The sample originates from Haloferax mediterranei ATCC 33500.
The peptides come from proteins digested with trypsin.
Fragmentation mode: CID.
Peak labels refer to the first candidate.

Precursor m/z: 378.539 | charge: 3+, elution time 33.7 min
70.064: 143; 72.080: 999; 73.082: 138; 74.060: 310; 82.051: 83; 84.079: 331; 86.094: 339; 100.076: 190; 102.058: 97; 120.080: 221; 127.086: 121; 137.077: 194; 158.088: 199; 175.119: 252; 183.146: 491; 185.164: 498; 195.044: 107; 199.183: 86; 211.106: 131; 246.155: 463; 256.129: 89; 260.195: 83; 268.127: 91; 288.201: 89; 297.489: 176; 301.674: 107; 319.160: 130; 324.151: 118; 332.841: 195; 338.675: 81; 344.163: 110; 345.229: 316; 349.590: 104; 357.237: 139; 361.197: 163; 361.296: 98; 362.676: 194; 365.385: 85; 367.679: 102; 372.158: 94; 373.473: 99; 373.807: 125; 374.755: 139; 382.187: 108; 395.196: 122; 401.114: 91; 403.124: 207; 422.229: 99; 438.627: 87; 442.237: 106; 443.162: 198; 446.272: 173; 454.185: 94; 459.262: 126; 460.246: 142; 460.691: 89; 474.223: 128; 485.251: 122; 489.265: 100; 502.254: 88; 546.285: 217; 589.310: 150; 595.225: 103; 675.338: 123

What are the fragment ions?
- 175.119: y1
- 246.155: y2
- 345.229: y3
- 459.262: y4
- 675.338: b5
- 395.196: b6^2+
- 442.237: y4-NH3
- 589.310: y5-NH3
- 502.254: y8-NH3^2+
- 127.086: b2-NH3^2+
- 256.129: b4-NH3^2+
- 72.080: immonium V
- 86.094: immonium L/I
- 120.080: immonium F
- 73.082: immonium V isotope

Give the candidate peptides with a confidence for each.
LREEFNVAR (0.95)

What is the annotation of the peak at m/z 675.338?
m/z 675.338 is labelled b5, which refers to the first 5 residues (LREEF), charge 1+.